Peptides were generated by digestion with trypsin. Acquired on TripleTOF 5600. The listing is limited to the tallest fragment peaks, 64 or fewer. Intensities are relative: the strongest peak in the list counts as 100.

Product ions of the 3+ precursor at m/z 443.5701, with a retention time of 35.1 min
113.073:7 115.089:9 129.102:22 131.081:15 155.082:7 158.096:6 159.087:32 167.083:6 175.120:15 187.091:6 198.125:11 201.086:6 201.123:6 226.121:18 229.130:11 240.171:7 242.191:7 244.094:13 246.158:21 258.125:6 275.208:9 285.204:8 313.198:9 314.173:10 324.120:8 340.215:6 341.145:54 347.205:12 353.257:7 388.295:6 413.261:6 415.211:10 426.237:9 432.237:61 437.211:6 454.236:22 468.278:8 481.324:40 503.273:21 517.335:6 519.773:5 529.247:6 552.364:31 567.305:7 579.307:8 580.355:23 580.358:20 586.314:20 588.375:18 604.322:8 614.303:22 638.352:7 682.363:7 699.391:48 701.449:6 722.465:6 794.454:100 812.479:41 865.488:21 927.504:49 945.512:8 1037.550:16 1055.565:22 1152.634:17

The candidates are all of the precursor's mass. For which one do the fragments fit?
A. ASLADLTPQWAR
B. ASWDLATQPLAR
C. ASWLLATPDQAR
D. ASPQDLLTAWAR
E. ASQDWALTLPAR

D, sequence ASPQDLLTAWAR.

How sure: near certain, 99%
Peak annotations: 131.081 a_2, 175.120 y_1, 229.130 y_2-NH3, 246.158 y_2, 341.145 int PQD, 415.211 y_3-NH3, 432.237 y_3, 503.273 y_4, 586.314 y_5-H2O, 604.322 y_5, 699.391 y_6-H2O, 812.479 y_7-H2O, 927.504 y_8-H2O, 945.512 y_8, 1055.565 y_9-H2O, 1152.634 y_10-H2O